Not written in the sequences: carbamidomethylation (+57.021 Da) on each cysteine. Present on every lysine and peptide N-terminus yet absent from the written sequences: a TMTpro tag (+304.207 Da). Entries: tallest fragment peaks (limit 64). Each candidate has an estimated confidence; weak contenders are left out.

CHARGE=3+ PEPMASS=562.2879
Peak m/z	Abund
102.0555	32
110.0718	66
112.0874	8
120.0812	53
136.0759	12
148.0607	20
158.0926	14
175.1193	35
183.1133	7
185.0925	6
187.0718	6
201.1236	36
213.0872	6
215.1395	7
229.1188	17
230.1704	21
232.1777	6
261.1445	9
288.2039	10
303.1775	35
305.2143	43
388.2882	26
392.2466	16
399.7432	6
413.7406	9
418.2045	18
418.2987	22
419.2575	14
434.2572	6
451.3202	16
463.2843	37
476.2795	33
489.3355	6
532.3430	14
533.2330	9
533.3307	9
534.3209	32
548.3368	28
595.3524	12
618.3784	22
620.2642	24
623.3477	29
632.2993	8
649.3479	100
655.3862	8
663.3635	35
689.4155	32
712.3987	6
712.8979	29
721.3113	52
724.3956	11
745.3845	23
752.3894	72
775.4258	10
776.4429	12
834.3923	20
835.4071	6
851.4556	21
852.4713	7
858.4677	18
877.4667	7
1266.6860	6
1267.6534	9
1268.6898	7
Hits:
* NGFEVITSDDAGR, probability 99%
Elemental formula: C65[13C]7H114N18[15N]2O26
Mass error: +1.8 ppm
Share of listed intensity explained: 41%
Cleavages seen: 11 of 12
Residues whose order the peaks leave open: A11-G12
Annotation: 102.0555 = immonium E, 112.0874 = immonium R-NH3, 120.0812 = immonium F, 158.0926 = y1-NH3, 175.1193 = y1, 303.1775 = y3, 305.2143 = cleaved tag, 418.2045 = y4, 419.2575 = b1, 476.2795 = b2, 533.2330 = y5, 595.3524 = a3, 620.2642 = y6, 623.3477 = b3, 721.3113 = y7, 724.3956 = a4, 752.3894 = b4, 834.3923 = y8, 851.4556 = b5, 1267.6534 = b9

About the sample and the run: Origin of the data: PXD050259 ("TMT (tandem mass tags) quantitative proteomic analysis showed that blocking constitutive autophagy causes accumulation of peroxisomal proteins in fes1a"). The specimen is from Arabidopsis thaliana. Sample conditions: material: seedlings; medium: MS solid medium. Digestion of the proteins employed trypsin. Instrument used: Q Exactive HF. Fragmentation used: HCD.